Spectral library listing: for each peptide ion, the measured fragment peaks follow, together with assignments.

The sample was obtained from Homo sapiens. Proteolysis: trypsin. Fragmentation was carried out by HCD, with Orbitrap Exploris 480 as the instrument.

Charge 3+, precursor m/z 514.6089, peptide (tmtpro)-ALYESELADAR
110.071 | 4
112.087 | 2 <imm(R-NH3)>
114.066 | 4
115.087 | 2
116.071 | 3
119.049 | 4
120.081 | 1
136.076 | 100 <imm(Y)>
147.044 | 1
153.066 | 2
154.050 | 2
157.133 | 2 <int(LA-CO)>
158.092 | 9 <y1-NH3>
159.076 | 2 <int(AD-CO)>
171.076 | 4
175.119 | 20 <y1>
181.061 | 4
185.129 | 2 <int(LA)>
186.124 | 2
187.071 | 4 <int(AD)>
189.087 | 8 <int(ES-CO)>
197.128 | 3
199.071 | 8 <int(ES-H2O)>
215.139 | 2
217.082 | 11 <int(ES)>
229.129 | 9 <y2-NH3>
230.170 | 4
246.156 | 94 <y2>
265.118 | 2 <int(YE-CO)>
282.109 | 2
293.113 | 4 <int(YE)>
300.155 | 3 <int(LAD)>
305.214 | 6 <cleaved tag>
310.103 | 1
328.114 | 2
330.166 | 1 <int(SEL)>
344.156 | 4 <y3-NH3>
348.256 | 9 <a1>
361.183 | 11 <y3>
362.134 | 2
375.248 | 3
376.251 | 59 <b1>
415.194 | 2 <y4-NH3>
432.220 | 21 <y4>
451.320 | 2
461.341 | 9 <a2>
488.331 | 4
489.335 | 85 <b2>
528.278 | 2 <y5-NH3>
545.304 | 25 <y5>
624.404 | 10 <a3>
651.396 | 2
652.399 | 32 <b3>
656.336 | 3 <y6-H2O>
674.346 | 8 <y6>
743.368 | 2 <y7-H2O>
753.446 | 2 <a4>
761.379 | 21 <y7>
781.441 | 11 <b4>
850.462 | 5 <b5-H2O>
868.473 | 3 <b5>
872.409 | 4 <y8-H2O>
890.421 | 4 <y8>
997.516 | 3 <b6>
Assignment confidence: 0.99